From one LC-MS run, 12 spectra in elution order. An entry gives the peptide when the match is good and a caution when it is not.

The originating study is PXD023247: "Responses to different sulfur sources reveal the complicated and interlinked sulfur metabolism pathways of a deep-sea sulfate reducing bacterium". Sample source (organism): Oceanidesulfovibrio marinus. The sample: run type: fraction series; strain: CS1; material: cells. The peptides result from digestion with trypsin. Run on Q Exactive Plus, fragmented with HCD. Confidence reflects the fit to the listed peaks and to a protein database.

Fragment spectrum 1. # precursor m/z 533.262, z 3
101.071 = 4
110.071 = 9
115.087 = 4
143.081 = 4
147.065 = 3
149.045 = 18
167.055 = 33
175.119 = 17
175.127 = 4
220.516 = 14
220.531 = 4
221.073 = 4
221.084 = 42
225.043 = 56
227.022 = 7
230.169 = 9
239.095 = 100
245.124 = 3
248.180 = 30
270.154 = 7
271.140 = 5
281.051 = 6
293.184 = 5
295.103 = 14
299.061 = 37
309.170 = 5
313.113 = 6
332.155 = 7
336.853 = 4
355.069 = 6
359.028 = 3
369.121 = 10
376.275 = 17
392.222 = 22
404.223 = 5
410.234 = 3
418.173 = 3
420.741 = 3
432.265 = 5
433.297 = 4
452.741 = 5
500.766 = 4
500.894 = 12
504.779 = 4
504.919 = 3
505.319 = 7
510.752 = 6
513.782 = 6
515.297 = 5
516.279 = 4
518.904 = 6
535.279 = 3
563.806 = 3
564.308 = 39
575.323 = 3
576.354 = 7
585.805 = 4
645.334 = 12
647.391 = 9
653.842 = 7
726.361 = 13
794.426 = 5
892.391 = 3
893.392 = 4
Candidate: unidentified

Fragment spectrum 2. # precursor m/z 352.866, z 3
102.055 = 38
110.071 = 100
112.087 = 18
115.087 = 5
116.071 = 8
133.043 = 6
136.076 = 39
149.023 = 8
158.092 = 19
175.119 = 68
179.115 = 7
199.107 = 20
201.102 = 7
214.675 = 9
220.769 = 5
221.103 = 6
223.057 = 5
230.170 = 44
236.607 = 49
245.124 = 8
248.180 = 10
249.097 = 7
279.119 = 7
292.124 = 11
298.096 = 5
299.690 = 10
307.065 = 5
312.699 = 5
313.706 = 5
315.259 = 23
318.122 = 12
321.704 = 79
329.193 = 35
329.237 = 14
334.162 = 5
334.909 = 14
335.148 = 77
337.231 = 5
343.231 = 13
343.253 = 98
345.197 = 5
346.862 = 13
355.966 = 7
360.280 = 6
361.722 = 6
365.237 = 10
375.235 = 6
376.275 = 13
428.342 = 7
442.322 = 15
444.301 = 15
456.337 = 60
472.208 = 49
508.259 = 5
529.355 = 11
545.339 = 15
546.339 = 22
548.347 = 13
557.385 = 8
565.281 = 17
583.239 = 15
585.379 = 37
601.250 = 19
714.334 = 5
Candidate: unknown

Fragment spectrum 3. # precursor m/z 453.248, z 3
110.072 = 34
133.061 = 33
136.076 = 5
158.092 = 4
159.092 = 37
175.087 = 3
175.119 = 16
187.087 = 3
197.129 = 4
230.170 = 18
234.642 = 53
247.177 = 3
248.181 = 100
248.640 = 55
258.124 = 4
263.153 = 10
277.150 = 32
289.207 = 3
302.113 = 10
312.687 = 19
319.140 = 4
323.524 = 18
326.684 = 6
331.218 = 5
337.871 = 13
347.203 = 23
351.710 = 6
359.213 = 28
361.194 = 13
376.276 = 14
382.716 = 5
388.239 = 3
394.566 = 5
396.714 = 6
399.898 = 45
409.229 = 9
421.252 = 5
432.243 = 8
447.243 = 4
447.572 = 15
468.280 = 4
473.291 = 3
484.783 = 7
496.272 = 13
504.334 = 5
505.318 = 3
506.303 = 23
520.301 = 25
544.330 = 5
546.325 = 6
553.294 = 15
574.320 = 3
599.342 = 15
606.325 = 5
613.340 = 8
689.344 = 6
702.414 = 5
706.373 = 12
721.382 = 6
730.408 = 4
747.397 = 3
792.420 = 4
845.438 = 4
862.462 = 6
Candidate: no reliable match

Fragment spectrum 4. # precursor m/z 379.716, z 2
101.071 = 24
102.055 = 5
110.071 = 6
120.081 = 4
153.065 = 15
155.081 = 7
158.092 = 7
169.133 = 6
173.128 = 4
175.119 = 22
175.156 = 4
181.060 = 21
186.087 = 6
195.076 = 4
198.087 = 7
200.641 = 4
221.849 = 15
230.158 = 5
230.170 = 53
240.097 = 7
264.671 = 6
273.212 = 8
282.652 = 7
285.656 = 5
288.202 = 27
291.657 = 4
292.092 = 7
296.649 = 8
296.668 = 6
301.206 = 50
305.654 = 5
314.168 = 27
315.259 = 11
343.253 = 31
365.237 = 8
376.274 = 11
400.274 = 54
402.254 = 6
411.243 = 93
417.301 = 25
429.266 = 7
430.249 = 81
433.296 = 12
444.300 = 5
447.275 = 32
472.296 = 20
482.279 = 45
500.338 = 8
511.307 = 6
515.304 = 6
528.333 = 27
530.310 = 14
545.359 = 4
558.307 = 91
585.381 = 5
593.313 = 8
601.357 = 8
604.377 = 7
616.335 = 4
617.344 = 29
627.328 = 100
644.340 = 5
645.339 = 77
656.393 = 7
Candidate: none found

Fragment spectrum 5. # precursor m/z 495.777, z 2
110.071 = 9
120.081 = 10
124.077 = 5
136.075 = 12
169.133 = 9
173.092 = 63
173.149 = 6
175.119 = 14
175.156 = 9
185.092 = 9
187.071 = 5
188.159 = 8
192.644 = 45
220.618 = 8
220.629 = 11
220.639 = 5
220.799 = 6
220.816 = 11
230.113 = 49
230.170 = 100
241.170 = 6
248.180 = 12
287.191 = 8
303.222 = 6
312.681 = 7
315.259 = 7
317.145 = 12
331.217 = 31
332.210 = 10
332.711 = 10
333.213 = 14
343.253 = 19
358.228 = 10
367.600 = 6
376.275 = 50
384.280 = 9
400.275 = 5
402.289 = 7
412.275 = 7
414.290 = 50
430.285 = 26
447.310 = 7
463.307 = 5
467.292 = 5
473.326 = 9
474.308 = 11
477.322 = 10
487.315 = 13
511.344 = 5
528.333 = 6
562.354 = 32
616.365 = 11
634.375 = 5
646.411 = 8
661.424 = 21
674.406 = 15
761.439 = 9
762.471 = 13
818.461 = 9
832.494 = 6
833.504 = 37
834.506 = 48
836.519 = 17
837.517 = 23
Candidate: unassigned

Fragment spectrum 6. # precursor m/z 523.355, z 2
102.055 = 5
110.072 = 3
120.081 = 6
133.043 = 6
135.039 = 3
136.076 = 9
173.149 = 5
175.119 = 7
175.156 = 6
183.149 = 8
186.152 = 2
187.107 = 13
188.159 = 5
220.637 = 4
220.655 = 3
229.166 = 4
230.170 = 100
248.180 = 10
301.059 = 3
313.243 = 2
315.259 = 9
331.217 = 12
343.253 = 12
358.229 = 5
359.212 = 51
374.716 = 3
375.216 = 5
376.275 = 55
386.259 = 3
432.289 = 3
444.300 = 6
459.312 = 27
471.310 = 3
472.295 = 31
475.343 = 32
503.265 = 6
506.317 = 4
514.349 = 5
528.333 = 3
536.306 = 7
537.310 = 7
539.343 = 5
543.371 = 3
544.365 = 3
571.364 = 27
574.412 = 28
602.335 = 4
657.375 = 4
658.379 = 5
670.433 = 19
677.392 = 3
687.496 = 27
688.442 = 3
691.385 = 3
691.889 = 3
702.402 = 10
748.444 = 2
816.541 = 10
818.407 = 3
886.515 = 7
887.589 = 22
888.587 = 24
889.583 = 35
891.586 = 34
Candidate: not identified

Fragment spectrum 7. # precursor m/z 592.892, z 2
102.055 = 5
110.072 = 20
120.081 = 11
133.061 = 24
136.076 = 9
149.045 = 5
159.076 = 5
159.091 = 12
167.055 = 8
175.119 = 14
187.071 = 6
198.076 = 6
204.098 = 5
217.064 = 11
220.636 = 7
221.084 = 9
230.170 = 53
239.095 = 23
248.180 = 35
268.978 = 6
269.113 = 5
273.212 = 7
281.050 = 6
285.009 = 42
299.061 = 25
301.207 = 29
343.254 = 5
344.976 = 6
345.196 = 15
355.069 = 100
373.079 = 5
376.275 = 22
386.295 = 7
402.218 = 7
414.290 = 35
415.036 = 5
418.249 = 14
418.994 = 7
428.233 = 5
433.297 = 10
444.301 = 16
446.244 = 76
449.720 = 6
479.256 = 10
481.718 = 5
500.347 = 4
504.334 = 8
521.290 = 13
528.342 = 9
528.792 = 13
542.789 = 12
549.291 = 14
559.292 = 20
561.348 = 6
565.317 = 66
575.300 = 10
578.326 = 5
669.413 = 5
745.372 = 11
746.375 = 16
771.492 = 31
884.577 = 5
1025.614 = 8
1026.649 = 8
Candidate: [TMT6plex]-AVAPLAGK[TMT6plex] (prob. 50%)
Assignments: [(230.170, "cleaved tag"), (273.212, "a1"), (301.207, "b1"), (376.275, "y1"), (433.297, "y2"), (504.334, "y3"), (884.577, "y7")]

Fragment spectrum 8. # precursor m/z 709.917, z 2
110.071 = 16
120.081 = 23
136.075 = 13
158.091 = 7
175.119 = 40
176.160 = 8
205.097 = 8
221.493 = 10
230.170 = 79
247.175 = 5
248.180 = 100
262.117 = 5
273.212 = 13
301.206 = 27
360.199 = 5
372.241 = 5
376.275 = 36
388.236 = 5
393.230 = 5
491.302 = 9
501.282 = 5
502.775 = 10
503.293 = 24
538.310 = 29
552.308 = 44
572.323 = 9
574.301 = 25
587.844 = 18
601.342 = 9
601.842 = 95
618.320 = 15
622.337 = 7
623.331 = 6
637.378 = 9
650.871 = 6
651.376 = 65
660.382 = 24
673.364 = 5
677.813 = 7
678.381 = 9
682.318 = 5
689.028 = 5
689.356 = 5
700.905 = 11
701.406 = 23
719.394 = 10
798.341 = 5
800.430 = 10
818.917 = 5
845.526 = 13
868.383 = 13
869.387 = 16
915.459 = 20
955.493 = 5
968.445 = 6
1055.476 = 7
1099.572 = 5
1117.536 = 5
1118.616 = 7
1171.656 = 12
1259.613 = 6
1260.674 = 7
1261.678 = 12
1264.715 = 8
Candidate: no reliable match
Some peaks fit a peptide that may have been co-isolated: [TMT6plex]-AAEAIDDLASGR/2 at m/z 709.38, with y1 175.119, y5 503.293, b4 572.323, y6 618.320, b6 800.430, b7 915.459

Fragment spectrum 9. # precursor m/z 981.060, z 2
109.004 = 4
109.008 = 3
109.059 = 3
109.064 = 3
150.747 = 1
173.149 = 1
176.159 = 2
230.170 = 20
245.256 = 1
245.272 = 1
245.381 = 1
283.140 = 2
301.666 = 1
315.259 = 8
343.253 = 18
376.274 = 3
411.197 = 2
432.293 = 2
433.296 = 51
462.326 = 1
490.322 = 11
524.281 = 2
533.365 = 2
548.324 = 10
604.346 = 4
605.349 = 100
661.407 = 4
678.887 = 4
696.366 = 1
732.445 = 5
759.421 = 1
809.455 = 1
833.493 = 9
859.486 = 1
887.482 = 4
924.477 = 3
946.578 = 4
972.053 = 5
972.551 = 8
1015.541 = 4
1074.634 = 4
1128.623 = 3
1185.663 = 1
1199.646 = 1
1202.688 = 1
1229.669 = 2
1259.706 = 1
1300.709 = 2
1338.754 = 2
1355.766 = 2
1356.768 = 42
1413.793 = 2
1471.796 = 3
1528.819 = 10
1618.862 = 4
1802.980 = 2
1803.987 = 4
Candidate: not identified

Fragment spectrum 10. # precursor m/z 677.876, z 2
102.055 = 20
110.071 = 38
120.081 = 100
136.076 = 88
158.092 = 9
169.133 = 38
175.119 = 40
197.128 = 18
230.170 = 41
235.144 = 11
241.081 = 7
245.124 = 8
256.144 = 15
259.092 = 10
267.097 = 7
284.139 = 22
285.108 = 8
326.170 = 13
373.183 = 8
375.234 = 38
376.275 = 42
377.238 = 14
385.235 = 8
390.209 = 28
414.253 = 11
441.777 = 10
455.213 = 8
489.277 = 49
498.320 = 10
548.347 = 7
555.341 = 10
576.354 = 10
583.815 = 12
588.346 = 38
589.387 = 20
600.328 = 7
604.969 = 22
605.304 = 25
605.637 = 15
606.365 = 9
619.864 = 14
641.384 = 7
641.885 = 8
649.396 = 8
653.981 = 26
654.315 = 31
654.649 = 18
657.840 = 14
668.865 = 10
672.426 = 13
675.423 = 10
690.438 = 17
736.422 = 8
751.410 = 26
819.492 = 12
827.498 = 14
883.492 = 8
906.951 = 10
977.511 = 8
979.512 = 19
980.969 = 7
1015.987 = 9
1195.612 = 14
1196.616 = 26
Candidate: no reliable match
Some peaks fit a peptide that may have been co-isolated: [TMT6plex]-LVFTHPFEAGHTMDM[Oxidation]APVEEFYVVSQR/5 at m/z 677.34, with y1 175.119, y3 390.209, y4 489.277, y5 588.346, b3 589.387, b4 690.438, y6 751.410, b5 827.498

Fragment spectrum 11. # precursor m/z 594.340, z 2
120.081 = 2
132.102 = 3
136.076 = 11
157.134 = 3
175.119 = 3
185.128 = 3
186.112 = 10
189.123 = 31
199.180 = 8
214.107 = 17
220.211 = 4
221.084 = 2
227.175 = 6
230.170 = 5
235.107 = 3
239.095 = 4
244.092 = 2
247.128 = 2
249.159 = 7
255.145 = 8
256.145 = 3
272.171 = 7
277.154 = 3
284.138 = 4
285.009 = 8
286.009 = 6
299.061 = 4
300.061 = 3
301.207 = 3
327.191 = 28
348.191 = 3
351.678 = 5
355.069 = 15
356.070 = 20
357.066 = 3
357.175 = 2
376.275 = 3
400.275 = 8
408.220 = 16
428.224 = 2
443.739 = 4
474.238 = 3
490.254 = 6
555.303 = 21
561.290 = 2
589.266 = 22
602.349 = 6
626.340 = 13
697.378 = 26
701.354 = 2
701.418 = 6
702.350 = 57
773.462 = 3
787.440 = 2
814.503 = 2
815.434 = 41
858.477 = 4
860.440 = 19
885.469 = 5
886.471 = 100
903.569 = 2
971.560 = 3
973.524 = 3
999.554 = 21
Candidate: [TMT6plex]-EDDILAIIG (prob. 85%)
Mods: a TMT 6/10/11-plex tag on the N-terminus; Molecular formula: C50[13C]4H91N10[15N]O18; Order taken from the database: E1-D2, I8-G9
Assignments: [(157.134, "internal LA-CO"), (185.128, "internal LA"), (189.123, "y2"), (199.180, "internal IL-CO"), (227.175, "internal IL"), (230.170, "cleaved tag"), (474.238, "b2"), (589.266, "b3"), (702.350, "b4"), (787.440, "a5"), (815.434, "b5"), (858.477, "a6"), (886.471, "b6"), (971.560, "a7"), (999.554, "b7")]

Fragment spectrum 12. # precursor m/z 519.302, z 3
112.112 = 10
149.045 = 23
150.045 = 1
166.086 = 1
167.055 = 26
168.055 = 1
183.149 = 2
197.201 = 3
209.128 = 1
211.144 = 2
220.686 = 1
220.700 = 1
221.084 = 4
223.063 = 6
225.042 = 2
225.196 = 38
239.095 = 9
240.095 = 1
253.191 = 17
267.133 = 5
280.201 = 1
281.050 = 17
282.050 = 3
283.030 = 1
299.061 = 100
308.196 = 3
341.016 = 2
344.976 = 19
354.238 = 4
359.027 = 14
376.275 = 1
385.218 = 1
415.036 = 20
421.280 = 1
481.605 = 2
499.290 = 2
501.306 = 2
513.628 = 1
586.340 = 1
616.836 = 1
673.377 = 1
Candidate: unknown